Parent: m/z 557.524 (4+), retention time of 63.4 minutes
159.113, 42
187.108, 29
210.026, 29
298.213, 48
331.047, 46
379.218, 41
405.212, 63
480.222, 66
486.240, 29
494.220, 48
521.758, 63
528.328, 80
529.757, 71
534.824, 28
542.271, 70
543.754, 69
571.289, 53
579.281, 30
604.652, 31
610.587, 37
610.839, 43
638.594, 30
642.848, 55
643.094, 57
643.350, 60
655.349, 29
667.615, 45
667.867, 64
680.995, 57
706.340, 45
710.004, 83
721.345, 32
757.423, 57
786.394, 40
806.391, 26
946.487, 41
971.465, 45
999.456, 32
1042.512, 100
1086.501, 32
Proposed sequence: VSDDVYRNHVAGQMLHGGGSK (prob. 90%)
Chemical formula: C93H147N31O31S; Calculated monoisotopic mass: 2226.0600 Da; Backbone bonds with an ion: 9 of 20; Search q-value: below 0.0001; From protein: Carnitine O-acetyltransferase (Crat, P47934); Location: 295-315; Protein's organism: Mus musculus; Neutral mass: 2226.067 Da; Order not fixed by the main ion series: D3-H9, G12-Q13, G17-K21
Peak labels: a(2) (159.113) | b(2) (187.108) | y(5) (405.212) | y(10)^2 (486.240) | y(11)^2 (521.758) | y(6) (542.271) | b(9)^2 (543.754) | y(12)^2 (571.289) | y(7) (655.349) | y(19)^3 (680.995) | y(20)^3 (710.004) | b(13)^2 (721.345) | y(8) (786.394) | y(10) (971.465) | y(11) (1042.512) | b(9) (1086.501)

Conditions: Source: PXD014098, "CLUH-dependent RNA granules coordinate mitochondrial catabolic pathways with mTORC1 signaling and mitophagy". The material is from Mus musculus. Sample details: material: primary hepatocytes; genotype: liver-specific Cluh knockout. The peptides come from proteins digested with trypsin. Fragment spectra were generated by HCD and measured on Q Exactive.